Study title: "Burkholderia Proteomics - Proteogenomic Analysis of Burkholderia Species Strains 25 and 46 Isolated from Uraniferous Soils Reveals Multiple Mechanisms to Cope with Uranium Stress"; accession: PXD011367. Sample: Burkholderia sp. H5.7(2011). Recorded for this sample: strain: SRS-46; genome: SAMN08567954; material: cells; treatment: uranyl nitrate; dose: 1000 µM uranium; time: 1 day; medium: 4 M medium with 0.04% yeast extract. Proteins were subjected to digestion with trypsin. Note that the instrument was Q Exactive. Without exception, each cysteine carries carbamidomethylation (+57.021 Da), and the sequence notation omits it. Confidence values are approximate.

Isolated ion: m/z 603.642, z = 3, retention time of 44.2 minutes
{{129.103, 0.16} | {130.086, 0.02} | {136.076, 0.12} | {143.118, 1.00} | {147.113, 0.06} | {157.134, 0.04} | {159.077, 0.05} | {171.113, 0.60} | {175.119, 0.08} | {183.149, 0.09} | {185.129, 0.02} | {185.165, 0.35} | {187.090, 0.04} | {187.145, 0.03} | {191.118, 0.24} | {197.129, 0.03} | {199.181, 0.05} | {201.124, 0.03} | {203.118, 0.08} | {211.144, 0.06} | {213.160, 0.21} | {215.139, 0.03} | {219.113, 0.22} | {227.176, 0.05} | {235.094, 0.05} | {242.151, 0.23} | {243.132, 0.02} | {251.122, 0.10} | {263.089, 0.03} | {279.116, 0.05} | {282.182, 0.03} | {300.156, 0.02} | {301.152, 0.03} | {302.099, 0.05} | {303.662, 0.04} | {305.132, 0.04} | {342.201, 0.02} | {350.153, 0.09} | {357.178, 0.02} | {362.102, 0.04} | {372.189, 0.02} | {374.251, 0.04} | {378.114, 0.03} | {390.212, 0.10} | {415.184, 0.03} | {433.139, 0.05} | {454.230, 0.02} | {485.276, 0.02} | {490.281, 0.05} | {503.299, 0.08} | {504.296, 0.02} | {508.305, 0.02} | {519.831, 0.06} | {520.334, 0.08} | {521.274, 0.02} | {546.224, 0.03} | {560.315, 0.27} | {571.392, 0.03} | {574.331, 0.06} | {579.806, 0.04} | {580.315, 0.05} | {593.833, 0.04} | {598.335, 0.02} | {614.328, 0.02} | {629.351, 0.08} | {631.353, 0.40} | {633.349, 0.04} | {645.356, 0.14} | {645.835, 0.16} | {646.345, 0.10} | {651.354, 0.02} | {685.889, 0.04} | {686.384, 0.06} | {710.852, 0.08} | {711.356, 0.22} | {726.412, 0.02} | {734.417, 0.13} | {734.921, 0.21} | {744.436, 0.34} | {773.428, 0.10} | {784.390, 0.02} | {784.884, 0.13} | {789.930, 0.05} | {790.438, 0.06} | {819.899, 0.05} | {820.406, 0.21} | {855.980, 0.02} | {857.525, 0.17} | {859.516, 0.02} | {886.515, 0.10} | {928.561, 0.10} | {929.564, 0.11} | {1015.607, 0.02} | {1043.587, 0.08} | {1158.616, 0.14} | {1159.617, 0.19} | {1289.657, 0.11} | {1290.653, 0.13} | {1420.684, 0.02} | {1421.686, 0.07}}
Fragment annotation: 129.103 [y(1)-H2O+], 130.086 [y(1)-NH3+], 143.118 [a(2)+], 147.113 [y(1)+], 157.134 [internal-AL-CO], 171.113 [b(2)+], 185.129 [internal-AL], 191.118 [internal-AF-CO], 199.181 [internal-LL-CO], 201.124 [y(2)-NH3+], 219.113 [internal-AF], 227.176 [internal-LL], 235.094 [internal-MM-CO], 242.151 [b(3)+], 251.122 [internal-FM-CO], 263.089 [internal-MM], 279.116 [internal-FM], 300.156 [internal-DAL], 302.099 [internal-DDA], 350.153 [internal-AFM], 362.102 [internal-MDD], 374.251 [y(3)+], 378.114 [internal-MMD], 415.184 [internal-DDAL], 433.139 [internal-MDDA], 503.299 [y(4)+], 560.315 [y(5)+], 579.806 [y(11)++], 614.328 [y(6)-NH3+], 631.353 [y(6)+], 710.852 [y(13)++], 744.436 [y(7)+], 784.390 [y(14)++], 819.899 [y(15)++], 857.525 [y(8)+], 928.561 [y(9)+], 929.564 [y(9)+ iso1], 1043.587 [y(10)+], 1158.616 [y(11)+], 1159.617 [y(11)+ iso1], 1289.657 [y(12)+], 1290.653 [y(12)+ iso1], 1420.684 [y(13)+]
Top hit: AVAFMMDDALLAGERAK
Assignment confidence: high
Mods: none
Calculated mass: 1807.8961 Da
Share of listed intensity explained: 59%
Bonds covered: 14 of 16
Neutral mass: 1807.904 Da
Stretches of unproven order: A1-V2, R15-A16